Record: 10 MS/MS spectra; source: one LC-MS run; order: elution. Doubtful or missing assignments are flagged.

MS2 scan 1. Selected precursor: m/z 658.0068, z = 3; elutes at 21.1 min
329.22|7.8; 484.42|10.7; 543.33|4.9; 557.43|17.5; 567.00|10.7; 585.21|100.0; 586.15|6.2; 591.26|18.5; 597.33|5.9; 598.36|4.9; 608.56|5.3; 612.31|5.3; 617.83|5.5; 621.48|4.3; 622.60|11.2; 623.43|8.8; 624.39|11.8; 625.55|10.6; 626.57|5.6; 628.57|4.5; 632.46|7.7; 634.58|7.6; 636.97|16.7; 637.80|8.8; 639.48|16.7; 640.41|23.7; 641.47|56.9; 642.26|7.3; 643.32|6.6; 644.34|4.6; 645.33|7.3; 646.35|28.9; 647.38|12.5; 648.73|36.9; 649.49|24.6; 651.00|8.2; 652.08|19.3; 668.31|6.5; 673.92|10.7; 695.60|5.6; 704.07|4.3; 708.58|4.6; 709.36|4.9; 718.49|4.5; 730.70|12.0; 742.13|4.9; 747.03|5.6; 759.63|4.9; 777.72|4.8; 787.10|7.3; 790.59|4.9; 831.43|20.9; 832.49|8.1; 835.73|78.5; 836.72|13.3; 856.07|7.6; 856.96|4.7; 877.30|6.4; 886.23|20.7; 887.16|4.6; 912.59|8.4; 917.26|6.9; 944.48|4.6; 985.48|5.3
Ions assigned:
ion	m/z
y10(2+)	567.00
y11(2+) +D	624.39
y12(2+) +V	673.92
y13(2+) +L	730.70
y14(2+) +I	787.10
y15(2+) +P	835.73
y15(3+)	557.43
y16(2+) +T	886.23
y16(3+)	591.26
y16-18(3+)	585.21
precursor-18(3+)	652.08
Proposed peptides:
  SNTPILVDGKDVM[+15.9949]PEVNK (confidence 85%)
Chemical formula: C84H142N22O30S | Monoisotopic mass: 1970.9983 Da | Neutral mass: 1970.999 Da

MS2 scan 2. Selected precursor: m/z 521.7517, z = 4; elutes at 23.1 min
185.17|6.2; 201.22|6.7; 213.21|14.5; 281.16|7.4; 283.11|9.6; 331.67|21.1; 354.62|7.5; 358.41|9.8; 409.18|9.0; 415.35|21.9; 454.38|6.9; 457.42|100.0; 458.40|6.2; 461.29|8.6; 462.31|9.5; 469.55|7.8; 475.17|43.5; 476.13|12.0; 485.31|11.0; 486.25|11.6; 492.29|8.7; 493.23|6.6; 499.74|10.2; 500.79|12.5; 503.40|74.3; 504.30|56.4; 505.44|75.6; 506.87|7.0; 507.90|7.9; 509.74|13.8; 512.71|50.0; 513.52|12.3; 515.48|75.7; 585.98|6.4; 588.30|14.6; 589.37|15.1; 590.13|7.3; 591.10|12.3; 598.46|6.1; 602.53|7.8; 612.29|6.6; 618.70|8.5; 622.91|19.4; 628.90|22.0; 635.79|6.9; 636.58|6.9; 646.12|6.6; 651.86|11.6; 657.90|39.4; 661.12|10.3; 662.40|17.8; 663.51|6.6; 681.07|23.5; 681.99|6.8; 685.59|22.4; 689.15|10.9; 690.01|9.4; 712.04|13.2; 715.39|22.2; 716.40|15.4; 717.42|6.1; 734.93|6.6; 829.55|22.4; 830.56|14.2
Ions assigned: none
Proposed peptides: no confident match
Neutral mass: 2082.978 Da

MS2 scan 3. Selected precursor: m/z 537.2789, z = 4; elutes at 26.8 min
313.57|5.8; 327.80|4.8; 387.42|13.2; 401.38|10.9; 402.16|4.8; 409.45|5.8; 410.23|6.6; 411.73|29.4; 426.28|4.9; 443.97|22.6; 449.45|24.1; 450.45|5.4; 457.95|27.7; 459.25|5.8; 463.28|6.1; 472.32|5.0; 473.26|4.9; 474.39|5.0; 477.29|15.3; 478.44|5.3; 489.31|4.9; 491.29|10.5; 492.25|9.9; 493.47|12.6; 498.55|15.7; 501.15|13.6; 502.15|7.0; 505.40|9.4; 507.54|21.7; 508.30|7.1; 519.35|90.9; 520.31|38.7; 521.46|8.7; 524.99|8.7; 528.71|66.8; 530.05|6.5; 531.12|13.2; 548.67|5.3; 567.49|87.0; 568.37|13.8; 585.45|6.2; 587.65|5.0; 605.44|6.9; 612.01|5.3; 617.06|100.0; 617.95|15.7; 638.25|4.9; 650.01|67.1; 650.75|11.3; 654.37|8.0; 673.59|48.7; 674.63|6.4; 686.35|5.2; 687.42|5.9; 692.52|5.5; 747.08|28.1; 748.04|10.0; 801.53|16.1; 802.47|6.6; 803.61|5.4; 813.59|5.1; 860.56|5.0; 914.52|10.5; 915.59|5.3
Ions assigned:
ion	m/z
y10(2+)	567.49
y11(2+) +V	617.06
y11(3+)	411.73
y12(2+) +I	673.59
y12(3+)	449.45
y13(2+) +F	747.08
y17(3+)	650.01
b6	654.37
b7 +F	801.53
b7(2+)	401.38
b8 +I	914.52
b8(2+)	457.95
b9(2+) +V	507.54
y13(3+) or b9-18(2+)	498.55
b7 isotope	802.47
b8 isotope	915.59
Proposed peptides:
  AQGHFLFIVGEEDKNINSK (confidence 99%)
Chemical formula: C96H148N26O30 | Monoisotopic mass: 2145.0855 Da | Neutral mass: 2145.086 Da

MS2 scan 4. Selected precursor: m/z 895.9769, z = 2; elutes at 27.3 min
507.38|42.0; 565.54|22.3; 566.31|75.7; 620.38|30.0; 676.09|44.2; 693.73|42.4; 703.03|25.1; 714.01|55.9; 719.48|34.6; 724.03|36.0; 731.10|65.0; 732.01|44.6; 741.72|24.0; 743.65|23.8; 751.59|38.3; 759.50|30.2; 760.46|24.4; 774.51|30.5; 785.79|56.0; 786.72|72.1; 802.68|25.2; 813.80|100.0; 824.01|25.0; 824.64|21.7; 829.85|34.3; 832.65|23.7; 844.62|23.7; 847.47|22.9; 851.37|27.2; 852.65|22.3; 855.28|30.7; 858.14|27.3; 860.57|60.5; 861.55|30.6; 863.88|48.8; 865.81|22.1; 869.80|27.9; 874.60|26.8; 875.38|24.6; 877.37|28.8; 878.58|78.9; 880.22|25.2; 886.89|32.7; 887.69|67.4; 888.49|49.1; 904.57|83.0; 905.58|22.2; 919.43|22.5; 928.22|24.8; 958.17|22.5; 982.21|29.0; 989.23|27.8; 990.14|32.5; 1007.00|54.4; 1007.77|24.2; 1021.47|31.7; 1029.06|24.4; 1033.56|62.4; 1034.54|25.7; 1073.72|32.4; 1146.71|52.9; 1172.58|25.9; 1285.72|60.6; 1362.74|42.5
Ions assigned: none
Proposed peptides: no reliable match
Neutral mass: 1789.939 Da

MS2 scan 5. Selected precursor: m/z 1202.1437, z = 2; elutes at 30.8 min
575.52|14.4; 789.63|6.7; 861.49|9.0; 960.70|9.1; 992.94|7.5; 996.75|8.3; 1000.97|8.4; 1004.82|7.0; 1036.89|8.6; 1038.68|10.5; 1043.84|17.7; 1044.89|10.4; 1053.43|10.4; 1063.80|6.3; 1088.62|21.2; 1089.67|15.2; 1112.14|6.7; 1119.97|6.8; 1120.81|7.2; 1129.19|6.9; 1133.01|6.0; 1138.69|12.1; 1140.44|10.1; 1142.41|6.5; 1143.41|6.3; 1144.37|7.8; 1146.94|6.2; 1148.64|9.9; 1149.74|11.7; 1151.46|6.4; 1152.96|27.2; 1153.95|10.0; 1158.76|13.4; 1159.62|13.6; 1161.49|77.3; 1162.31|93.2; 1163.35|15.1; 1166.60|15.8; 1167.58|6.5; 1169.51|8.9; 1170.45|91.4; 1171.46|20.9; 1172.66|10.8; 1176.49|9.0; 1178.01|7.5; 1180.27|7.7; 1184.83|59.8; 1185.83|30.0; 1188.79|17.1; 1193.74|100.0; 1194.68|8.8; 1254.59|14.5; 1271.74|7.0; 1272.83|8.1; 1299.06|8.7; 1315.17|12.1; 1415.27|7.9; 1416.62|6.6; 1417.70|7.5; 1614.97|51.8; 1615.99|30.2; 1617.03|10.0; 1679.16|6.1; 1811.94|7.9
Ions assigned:
ion	m/z
y5	575.52
y8 +NGD	861.49
y9 +V	960.70
y10 +E	1089.67
y15	1614.97
y19(2+)	1053.43
b7	789.63
b10 +PTT	1088.62
b17-17	1811.94
y15 isotope	1615.99
Proposed peptides:
  QVANM[+15.9949]TKPTTIIEVNGDTITIK (confidence 90%)
Chemical formula: C103H179N27O36S | Monoisotopic mass: 2402.2727 Da | Neutral mass: 2402.273 Da

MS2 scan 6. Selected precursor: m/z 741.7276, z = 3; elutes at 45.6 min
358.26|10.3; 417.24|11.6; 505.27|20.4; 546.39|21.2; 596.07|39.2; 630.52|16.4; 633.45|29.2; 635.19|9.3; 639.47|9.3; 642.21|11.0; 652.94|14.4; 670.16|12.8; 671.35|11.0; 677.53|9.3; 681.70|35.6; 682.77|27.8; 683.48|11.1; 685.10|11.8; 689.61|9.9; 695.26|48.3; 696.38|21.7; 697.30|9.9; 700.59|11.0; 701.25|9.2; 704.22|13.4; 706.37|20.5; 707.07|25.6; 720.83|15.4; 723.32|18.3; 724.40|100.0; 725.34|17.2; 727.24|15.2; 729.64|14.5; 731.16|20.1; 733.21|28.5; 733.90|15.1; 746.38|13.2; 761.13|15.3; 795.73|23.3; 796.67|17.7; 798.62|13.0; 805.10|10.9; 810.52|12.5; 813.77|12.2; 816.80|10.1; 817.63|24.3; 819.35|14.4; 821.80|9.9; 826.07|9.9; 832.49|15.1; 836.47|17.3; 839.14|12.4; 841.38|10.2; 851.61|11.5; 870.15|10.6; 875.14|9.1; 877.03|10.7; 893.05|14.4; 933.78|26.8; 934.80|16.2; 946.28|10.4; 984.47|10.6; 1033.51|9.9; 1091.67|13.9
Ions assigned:
ion	m/z
y3 +NPK	358.26
y4 +M[+15.9949]	505.27
y5 +Q	633.45
y6 +L	746.38
y7 +A	817.63
y9 +SE	1033.51
b7	681.70
b11	1091.67
b11(2+)	546.39
b12(2+) +V	596.07
b13(2+) +S	639.47
b14(2+) +E	704.22
b18(2+)	933.78
b14-18(2+)	695.26
Proposed peptides:
  IPGSVNIPLAEVSEALQM[+15.9949]NPK (confidence 99%)
Chemical formula: C97H163N25O32S | Monoisotopic mass: 2222.1617 Da | Neutral mass: 2222.161 Da

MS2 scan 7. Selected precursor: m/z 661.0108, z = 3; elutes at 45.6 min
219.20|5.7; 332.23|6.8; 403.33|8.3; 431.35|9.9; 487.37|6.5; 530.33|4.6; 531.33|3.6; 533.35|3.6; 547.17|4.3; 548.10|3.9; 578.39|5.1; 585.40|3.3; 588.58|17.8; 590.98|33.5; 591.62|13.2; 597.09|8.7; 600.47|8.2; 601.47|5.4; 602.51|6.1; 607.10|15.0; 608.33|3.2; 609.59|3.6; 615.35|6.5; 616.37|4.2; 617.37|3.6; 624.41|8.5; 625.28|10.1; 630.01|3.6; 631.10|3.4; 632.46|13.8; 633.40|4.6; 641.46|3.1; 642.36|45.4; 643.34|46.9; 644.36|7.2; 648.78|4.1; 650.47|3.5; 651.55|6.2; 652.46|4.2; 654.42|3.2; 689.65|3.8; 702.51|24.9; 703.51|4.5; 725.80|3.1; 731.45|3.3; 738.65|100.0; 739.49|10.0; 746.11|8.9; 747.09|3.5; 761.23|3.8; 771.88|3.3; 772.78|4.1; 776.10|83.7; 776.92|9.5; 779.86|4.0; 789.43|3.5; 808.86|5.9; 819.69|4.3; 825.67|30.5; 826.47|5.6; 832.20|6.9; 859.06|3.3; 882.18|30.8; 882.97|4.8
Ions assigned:
ion	m/z
y9(2+)	597.09
y11(2+) +PL	702.51
y12(2+) +F	776.10
y13(2+) +V	825.67
y14(2+) +L	882.18
b2 +FA	219.20
b3 +L	332.23
b4 +V	431.35
b5 +F	578.39
a4	403.33
y14(3+) or y9-18(2+)	588.58
Proposed peptides:
  FALVFPLM[+15.9949]YHTWNGIR (confidence 60%)
Neutral mass: 1980.011 Da

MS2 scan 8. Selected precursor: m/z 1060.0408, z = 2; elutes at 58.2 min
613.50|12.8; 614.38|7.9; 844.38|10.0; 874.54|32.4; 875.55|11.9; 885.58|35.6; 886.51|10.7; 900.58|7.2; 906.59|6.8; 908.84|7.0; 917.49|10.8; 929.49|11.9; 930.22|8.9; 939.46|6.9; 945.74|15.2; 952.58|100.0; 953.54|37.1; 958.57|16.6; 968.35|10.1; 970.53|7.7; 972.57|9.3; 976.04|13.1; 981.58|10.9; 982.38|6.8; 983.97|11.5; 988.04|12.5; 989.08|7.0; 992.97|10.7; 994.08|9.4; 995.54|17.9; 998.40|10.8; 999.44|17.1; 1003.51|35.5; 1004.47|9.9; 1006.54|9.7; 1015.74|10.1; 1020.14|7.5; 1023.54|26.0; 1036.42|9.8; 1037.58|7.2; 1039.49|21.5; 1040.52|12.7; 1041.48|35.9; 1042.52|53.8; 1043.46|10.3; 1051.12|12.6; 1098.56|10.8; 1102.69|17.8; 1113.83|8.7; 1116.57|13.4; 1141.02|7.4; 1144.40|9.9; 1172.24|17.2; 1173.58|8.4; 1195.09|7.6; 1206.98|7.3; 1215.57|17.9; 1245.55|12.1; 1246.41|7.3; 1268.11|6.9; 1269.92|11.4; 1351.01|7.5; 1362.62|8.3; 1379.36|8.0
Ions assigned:
ion	m/z
y8	874.54
y9 +E	1003.51
y10 +V	1102.69
y11 +L	1215.57
y12 +F	1362.62
y15(2+) +PFY	885.58
b9	1116.57
b10 +E	1245.55
b8-18	999.44
b9-18	1098.56
precursor-18(2+)	1051.12
y8 isotope	875.55
y9 isotope	1004.47
b10 isotope	1246.41
Proposed peptides:
  TFTPFYFLVEPVDTLSSR (confidence 90%)
Chemical formula: C101H147N21O29 | Monoisotopic mass: 2118.0674 Da | Neutral mass: 2118.067 Da

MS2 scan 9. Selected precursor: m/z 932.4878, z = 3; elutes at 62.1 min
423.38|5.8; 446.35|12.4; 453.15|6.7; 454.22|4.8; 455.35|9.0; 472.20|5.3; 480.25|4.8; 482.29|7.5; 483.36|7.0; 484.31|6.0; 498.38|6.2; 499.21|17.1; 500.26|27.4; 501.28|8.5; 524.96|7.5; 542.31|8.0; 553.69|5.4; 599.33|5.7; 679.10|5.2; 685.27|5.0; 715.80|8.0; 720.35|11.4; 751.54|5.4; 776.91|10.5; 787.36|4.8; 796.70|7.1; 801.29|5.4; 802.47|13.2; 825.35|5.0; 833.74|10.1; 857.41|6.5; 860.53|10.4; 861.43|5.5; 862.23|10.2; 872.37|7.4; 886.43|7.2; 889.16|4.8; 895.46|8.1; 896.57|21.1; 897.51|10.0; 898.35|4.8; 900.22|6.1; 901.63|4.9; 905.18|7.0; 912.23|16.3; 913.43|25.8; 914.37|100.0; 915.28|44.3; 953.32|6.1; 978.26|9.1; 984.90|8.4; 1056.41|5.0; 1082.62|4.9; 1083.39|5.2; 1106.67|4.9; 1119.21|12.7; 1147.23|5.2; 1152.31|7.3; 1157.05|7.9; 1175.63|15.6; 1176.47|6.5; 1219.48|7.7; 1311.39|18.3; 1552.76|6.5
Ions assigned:
ion	m/z
y4	446.35
y7 +NEL	802.47
y12(2+)	679.10
y15(2+) +EEV	857.41
y16(2+) +I	914.37
y17(2+) +Q	978.26
b5	599.33
b10	1082.62
b13(2+) +EEV	720.35
b14 +I	1552.76
b14(2+)	776.91
b15(2+) +L	833.74
b20(2+)	1119.21
b21(2+) +L	1175.63
b24(2+) +SLA	1311.39
y5-17	542.31
y8-18	913.43
Proposed peptides:
  LEDQLQGGQIEEVILQAENELSLAR (confidence 90%)
Chemical formula: C119H199N33O44 | Monoisotopic mass: 2794.4349 Da | Neutral mass: 2794.442 Da

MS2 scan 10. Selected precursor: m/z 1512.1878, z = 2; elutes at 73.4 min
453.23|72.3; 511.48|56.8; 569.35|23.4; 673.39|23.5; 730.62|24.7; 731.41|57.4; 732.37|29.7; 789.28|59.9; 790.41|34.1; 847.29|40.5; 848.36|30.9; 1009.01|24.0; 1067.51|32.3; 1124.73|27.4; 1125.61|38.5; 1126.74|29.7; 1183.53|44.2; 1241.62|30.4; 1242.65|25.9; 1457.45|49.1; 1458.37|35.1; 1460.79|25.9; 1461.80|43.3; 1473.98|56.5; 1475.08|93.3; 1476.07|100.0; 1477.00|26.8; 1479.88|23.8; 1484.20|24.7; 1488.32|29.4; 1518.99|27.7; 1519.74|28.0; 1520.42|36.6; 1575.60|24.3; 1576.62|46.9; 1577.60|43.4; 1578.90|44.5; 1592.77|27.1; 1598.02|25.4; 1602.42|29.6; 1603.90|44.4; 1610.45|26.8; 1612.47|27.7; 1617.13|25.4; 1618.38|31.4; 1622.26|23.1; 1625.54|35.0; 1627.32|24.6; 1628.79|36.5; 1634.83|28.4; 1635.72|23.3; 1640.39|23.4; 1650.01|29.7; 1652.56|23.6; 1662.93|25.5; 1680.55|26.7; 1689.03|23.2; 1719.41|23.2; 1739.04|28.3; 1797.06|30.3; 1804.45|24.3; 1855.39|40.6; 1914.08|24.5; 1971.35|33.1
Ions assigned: none
Proposed peptides: unassigned
Neutral mass: 3022.361 Da

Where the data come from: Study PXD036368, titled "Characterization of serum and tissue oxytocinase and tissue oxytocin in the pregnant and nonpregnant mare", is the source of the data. The sample under study is from Equus caballus. Digested with trypsin. The mass spectrometer was Orbitrap Fusion. Fragments were measured at unit resolution, so match them within 0.5 m/z.